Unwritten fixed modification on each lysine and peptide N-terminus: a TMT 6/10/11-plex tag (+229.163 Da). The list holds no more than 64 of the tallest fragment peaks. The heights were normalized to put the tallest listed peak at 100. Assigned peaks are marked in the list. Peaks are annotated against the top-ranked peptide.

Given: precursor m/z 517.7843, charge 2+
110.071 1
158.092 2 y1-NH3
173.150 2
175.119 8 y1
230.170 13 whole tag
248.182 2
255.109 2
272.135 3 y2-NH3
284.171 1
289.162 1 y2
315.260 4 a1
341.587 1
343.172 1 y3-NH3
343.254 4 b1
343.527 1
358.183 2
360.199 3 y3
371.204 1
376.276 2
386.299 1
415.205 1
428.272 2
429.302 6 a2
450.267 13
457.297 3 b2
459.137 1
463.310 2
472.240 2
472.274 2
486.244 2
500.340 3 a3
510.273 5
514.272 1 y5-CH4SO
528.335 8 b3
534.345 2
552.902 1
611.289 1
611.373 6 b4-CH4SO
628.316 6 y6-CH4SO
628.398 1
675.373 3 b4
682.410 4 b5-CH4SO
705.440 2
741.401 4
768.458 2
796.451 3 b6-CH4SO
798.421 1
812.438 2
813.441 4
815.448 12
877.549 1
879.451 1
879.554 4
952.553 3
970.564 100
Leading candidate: LNAM(+15.99)ANR
Assignment confidence: 99%
Mods: oxidation on M4
Molecular formula: C39[13C]4H76N13[15N]O13S
Monoisotopic mass: 1033.5542 Da
Precursor mass error: -0.1 ppm
Explained intensity: 31%
Bonds covered: 6 of 6
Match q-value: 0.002
Order not shown by the fragments: none

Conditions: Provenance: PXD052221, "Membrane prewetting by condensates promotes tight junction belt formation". The origin of the sample is Canis lupus familiaris. Enzyme used for proteolysis: trypsin. The instrument was Orbitrap Fusion Lumos.